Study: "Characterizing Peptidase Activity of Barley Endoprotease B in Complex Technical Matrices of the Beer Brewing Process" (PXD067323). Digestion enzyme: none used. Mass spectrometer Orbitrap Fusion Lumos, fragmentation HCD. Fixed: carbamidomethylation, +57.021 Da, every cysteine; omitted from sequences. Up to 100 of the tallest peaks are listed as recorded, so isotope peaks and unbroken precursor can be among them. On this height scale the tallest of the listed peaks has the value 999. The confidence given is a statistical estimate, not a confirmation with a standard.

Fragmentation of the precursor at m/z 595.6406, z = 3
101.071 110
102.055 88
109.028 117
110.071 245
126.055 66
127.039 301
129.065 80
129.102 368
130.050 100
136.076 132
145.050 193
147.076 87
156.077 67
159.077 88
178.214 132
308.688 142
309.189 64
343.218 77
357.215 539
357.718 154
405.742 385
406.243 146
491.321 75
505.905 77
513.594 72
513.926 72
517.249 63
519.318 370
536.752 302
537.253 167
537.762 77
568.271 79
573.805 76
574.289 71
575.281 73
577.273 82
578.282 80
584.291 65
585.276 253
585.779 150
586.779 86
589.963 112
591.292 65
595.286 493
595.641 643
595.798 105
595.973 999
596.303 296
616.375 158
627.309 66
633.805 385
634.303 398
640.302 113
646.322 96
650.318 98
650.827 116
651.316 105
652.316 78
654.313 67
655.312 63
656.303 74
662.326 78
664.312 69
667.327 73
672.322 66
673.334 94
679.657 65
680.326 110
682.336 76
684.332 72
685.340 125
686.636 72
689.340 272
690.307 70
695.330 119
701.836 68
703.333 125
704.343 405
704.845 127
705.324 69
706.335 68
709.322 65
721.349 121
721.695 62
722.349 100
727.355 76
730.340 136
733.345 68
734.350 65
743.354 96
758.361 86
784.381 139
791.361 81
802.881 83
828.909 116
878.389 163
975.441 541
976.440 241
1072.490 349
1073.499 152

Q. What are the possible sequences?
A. KPRHPPPPSTGDRDLD [0.99]

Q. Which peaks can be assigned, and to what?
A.
mz,ion
595.973,precursor³⁺ M+1
595.641,precursor³⁺
975.441,y9
357.215,b6²⁺
634.303,y12²⁺ M+1
633.805,y12²⁺
405.742,b7²⁺
519.318,b4
1072.490,y10
536.752,y10²⁺
596.303,precursor³⁺ M+2
585.276,y11²⁺
110.071,imm H
976.440,y9 M+1
537.253,y10²⁺ M+1
878.389,y8
616.375,b5
357.718,b6²⁺ M+1
1073.499,y10 M+1
585.779,y11²⁺ M+1
406.243,b7²⁺ M+1
308.688,b5²⁺
828.909,y15²⁺
589.963,precursor-NH3³⁺
791.361,y7
491.321,a4
690.307,y6
309.189,b5²⁺ M+1

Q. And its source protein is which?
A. Predicted protein (F2DGG4, Hordeum vulgare), residues 99 to 114; it is shared, with other genes numbering 1.

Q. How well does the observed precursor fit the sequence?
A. The error is +1.9 ppm relative to the theoretical m/z of 595.6395.

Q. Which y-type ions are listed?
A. y6, y7, y8, y9, y10, y11, y12 and y15.